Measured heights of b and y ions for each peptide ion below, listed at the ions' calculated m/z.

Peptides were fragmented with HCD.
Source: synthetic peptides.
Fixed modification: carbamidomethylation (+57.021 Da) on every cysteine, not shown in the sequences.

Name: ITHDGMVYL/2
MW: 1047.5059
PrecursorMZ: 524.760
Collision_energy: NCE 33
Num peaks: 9
132.102 65 y1
215.139 1 b2
295.165 67 y2
352.198 9 b3
467.225 13 b4
524.246 15 b5
655.287 99 b6
754.355 100 b7
917.419 18 b8

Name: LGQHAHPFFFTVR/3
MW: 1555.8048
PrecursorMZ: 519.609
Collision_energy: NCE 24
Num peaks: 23
171.113 5 b2
175.119 5 y1
299.171 3 b3
322.667 9 b6^2
371.193 8 b7^2
375.235 6 y3
436.230 6 b4
444.727 20 b8^2
457.250 100 y7^2
507.267 8 b5
518.262 8 b9^2
522.303 23 y4
525.780 6 y8^2
561.298 9 y9^2
591.796 2 b10^2
629.828 28 y10^2
644.326 64 b6
669.372 56 y5
693.857 8 y11^2
722.368 40 y12^2
816.440 17 y6
913.493 20 y7
1050.552 3 y8

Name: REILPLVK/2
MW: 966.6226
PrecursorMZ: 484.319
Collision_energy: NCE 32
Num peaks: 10
147.113 54 y1
246.181 26 y2
256.663 3 b4^2
305.190 25 b5^2
399.235 5 b3
456.318 8 y4
512.319 59 b4
609.372 3 b5
722.456 100 b6
821.524 38 b7

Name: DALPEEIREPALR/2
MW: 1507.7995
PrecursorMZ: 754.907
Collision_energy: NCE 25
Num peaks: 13
175.119 13 y1
187.071 2 b2
300.155 2 b3
427.764 11 y7^2
456.293 22 y4
492.285 6 y8^2
585.336 2 y5
605.333 11 y10^2
661.875 4 y11^2
697.394 100 y12^2
924.479 1 b8
1053.521 10 b9
1334.695 1 b12